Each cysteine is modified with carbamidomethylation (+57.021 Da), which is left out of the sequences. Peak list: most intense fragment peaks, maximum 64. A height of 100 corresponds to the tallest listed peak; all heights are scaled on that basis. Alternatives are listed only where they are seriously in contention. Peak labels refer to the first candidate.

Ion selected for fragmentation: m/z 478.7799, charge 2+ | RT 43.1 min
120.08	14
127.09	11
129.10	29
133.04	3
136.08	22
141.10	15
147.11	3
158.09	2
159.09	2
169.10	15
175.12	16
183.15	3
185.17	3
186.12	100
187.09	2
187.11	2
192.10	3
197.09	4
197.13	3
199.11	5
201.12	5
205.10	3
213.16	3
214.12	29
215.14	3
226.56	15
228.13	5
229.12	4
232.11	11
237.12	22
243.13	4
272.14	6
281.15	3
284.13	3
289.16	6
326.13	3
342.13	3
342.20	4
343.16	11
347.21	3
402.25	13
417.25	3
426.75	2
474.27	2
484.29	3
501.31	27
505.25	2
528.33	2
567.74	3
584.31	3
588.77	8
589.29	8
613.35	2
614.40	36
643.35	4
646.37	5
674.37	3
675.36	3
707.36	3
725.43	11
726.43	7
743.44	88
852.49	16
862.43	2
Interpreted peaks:
175.12	y1 +R
289.16	y2 +N
402.25	y3 +I
501.31	y4 +V
614.40	y5 +I
743.44	y6 +E
214.12	b2 +NV
343.16	b3 +E
158.09	y1-17
272.14	y2-17
484.29	y4-17
725.43	y6-18
197.09	b2-17
326.13	b3-17
186.12	a2
185.17	internal IV-28
201.12	internal VE-28
213.16	internal IV
215.14	internal EI-28
228.13	internal IN
229.12	internal VE
243.13	internal EI
342.20	internal VEI
Interpretation: NVEIVINR
Reliability: 99%
Molecular formula: C41H73N13O13
Calculated mass: 955.5451 Da
Backbone bonds with an ion: 6 of 7
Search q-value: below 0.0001
Neutral mass: 955.545 Da
Residues the ladder does not order: N1-V2

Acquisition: Sample species: Fervidobacterium pennivorans DSM 9078. The sample: strain: DSM 9078; genome: CP003260. Proteins were subjected to digestion with trypsin. Mass spectrometer: Orbitrap Exploris 480.